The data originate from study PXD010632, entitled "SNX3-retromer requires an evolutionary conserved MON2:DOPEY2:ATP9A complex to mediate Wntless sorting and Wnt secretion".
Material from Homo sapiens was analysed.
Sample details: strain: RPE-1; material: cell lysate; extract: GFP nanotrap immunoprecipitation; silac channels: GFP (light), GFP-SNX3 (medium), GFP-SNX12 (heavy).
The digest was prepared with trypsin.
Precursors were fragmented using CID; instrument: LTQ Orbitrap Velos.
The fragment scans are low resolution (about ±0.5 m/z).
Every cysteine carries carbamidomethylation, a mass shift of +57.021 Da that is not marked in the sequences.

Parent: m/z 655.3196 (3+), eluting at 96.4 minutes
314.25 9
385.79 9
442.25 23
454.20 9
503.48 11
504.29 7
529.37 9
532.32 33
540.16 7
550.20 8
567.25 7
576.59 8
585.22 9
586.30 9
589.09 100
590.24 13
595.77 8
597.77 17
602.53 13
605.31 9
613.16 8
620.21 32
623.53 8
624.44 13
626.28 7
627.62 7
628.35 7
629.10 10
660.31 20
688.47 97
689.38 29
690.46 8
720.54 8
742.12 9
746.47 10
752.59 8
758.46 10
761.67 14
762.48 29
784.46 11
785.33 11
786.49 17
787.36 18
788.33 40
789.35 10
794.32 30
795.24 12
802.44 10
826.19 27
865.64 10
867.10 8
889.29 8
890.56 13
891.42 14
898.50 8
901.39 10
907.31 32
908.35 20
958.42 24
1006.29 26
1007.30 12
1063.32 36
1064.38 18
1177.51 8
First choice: HGEPEEDIVGLQAFQER[Label:13C(6)15N(4)], probability 99%
Molecular formula: C78[13C]6H128N20[15N]4O30; Calculated mass: 1962.9311 Da; Source protein: Nuclear pore complex protein Nup155 (NUP155, O75694); Order taken from the database: H1-E5, E6-D7
What each peak is: 589.09 y4 or b11²⁺, 688.47 b13²⁺, 788.33 y6, 1063.32 b10, 532.32 b10²⁺, 907.31 b8, 794.32 b7, 826.19 b15²⁺, 1006.29 b9, 958.42 y8, 442.25 y3, 908.35 b8 M+1, 660.31 y5, 1064.38 b10 M+1, 761.67 b14²⁺, 890.56 b16²⁺, 1007.30 b9 M+1, 795.24 b7 M+1, 789.35 y6 M+1, 901.39 y7, 529.37 y9²⁺, 454.20 b8²⁺, 314.25 y2, 550.20 b5, 889.29 b8-H2O